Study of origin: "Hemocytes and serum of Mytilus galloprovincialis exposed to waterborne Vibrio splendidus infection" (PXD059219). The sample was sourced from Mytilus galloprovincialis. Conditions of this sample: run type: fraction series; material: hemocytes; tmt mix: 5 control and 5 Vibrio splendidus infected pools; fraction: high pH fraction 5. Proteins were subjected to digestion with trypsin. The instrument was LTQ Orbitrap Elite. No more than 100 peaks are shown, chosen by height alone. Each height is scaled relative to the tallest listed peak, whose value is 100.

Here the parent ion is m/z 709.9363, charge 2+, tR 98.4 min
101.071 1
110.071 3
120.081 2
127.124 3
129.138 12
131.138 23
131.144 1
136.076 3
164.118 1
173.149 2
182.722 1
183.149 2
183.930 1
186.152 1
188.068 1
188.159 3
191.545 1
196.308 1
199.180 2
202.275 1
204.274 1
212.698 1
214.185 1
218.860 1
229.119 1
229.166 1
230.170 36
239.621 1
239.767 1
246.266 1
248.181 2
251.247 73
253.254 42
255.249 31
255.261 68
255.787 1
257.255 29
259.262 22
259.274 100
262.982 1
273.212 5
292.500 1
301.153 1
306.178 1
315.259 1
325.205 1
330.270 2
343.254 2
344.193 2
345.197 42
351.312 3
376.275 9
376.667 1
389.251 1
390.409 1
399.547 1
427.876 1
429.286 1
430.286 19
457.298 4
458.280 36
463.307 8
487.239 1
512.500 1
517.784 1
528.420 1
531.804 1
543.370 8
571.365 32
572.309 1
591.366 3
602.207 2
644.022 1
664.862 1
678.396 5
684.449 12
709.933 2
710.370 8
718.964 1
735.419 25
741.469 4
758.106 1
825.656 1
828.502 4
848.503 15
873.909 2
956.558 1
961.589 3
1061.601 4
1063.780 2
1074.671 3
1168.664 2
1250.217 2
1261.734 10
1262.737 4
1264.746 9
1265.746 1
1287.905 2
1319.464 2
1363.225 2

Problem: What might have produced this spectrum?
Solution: (+229.16)-DIIIGSQSK(+229.16) - 99%

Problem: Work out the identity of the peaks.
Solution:
imm(Q): 101.071
reporter: 127.124
reporter: 129.138
reporter: 131.138
reporter: 131.144
cleaved tag: 230.170
b1: 345.197
y1: 376.275
a2: 430.286
b2: 458.280
y2: 463.307
a3: 543.370
b3: 571.365
y3: 591.366
y4: 678.396
b4: 684.449
p^2+: 709.933
y5: 735.419
b5: 741.469
b6: 828.502
y6: 848.503
b7: 956.558
y7: 961.589
y8: 1074.671

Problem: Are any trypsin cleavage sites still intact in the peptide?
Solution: There are none.

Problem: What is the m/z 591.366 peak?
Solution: The signal at m/z 591.366 corresponds to y3, namely the last 3 residues (QSK), charge 1+.

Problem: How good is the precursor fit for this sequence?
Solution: Calculated m/z 709.9346 implies an error of +2.4 ppm.

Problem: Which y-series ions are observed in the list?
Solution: y1, y2, y3, y4, y5, y6, y7 and y8.